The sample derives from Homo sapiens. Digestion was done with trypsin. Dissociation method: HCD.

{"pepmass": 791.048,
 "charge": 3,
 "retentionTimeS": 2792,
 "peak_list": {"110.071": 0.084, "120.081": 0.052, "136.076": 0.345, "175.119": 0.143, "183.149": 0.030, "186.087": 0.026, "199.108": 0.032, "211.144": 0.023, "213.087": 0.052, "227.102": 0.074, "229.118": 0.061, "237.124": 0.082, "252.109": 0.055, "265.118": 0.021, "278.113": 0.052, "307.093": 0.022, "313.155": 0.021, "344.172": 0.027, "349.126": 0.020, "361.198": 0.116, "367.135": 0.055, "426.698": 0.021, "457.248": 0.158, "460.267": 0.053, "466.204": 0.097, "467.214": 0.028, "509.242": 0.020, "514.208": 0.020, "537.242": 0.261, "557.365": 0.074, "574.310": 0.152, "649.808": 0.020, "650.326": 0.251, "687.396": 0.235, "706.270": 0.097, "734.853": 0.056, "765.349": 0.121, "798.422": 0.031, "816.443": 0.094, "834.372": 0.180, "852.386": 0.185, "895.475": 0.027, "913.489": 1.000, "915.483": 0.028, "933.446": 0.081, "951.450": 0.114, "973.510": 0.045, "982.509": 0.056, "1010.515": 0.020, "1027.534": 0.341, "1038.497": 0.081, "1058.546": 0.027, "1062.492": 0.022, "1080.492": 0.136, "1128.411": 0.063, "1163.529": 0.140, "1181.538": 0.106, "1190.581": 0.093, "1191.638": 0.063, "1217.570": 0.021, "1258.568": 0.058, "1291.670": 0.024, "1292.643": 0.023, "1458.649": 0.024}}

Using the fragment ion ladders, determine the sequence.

The precursor, m/z 791.048 with charge state 3+, has neutral mass 2370.122 Da.

y ions read from the C-terminal end; the starting point is water plus a proton (19.018):
y1 175.119: +156.101 = R
y2 361.198: +186.079 = W
y3 460.267: +99.069 = V
y4 574.310: +114.043 = N
y5 687.396: +113.086 = L/I
y6 816.443: +129.047 = E
y7 913.489: +97.046 = P
y8 1027.534: +114.045 = N
Final y -> MH+: 1343.60 = a stretch that the mass alone does not identify

b series | from N-terminus | start H+ (1.007):
b2 252.109: +251.102 = tentatively H + N, order unknown
b3 367.135: +115.026 = D
b4 466.204: +99.069 = V
b5 537.242: +71.038 = A
b6 650.326: +113.084 = L/I
b7 765.349: +115.023 = D
b8 852.386: +87.037 = S
b9 951.450: +99.064 = V
b10 1080.492: +129.042 = E
b11 1181.538: +101.046 = T
b13 1458.649: +277.111 = tentatively N + Y, order unknown

Between the cleavages of b 1181.538 and y 1027.534, by the precursor mass: 163.06 = Y

Reading, N- to C-terminus: [gap 251.102]DVALDSVETYNPELNVWR (unresolved stretches are given as masses). L is written for L/I.

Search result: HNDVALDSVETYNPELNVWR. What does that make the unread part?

The gap of 251.102 is HN, calculated 251.102.
Peptide mass: 2370.124 Da (calculated).

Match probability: 0.99
Annotated peaks:
| m/z | ion |
|---|---|
| 175.12 | y1 |
| 361.20 | y2 |
| 460.27 | y3 |
| 574.31 | y4 |
| 687.40 | y5 |
| 816.44 | y6 |
| 913.49 | y7 |
| 457.25 | y7²⁺ |
| 1027.53 | y8 |
| 252.11 | b2 |
| 367.14 | b3 |
| 466.20 | b4 |
| 537.24 | b5 |
| 650.33 | b6 |
| 765.35 | b7 |
| 852.39 | b8 |
| 426.70 | b8²⁺ |
| 951.45 | b9 |
| 1080.49 | b10 |
| 1181.54 | b11 |
| 1458.65 | b13 |
| 344.17 | y2-NH3 |
| 798.42 | y6-H2O |
| 895.48 | y7-H2O |
| 1010.52 | y8-NH3 |
| 349.13 | b3-H2O |
| 834.37 | b8-H2O |
| 933.45 | b9-H2O |
| 1062.49 | b10-H2O |
| 1163.53 | b11-H2O |
| 199.11 | int(PE-CO) |
| 227.10 | int(PE) |
| 229.12 | int(LD) |
| 237.12 | int(TY-CO) |
| 265.12 | int(TY) |
| 278.11 | int(YN) |
| 110.07 | imm H |
| 136.08 | imm Y |